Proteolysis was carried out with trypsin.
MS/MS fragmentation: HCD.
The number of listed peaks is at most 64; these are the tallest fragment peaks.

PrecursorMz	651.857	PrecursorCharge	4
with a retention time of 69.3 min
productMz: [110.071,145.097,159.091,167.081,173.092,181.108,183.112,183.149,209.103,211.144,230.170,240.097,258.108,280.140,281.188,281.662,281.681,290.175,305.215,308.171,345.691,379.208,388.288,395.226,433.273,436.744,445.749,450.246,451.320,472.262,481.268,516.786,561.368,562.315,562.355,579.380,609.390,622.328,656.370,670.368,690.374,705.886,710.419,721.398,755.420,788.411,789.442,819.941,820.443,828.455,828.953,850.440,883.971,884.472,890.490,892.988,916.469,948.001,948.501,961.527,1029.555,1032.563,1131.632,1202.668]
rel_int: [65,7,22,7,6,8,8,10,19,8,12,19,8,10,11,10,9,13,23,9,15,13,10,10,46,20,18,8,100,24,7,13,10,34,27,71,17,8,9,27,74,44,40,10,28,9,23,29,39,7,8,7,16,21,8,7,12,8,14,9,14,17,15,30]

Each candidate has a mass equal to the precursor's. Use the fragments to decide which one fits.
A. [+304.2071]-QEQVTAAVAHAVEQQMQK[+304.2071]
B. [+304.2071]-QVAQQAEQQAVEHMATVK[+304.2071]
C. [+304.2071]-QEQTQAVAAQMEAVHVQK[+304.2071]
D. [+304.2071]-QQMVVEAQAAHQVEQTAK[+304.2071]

A: [+304.2071]-QEQVTAAVAHAVEQQMQK[+304.2071].

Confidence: very strong, 99%
Ions assigned:
451.320  y(1)
690.374  b(3)
579.380  y(2)
110.071  immonium H
433.273  b(1)
705.886  b(11)^2+
710.419  y(3)
820.443  b(13)^2+ isotope
562.315  b(2)
1202.668  b(9)
819.941  b(13)^2+
755.420  b(12)^2+
670.368  b(10)^2+
562.355  y(2)-NH3
305.215  whole tag
789.442  b(4)
884.472  b(14)^2+ isotope
209.103  int AH
240.097  int EQ-H2O
1032.563  b(7)
883.971  b(14)^2+
1131.632  b(8)
948.501  b(15)^2+ isotope
379.208  int AVAH
561.368  y(2)-H2O
280.140  int AHA
281.681  y(2)-NH3^2+
961.527  b(6)
308.171  int VAH
258.108  int EQ
948.001  b(15)^2+
181.108  int AH-CO
890.490  b(5)
145.097  int TA-CO
173.092  int TA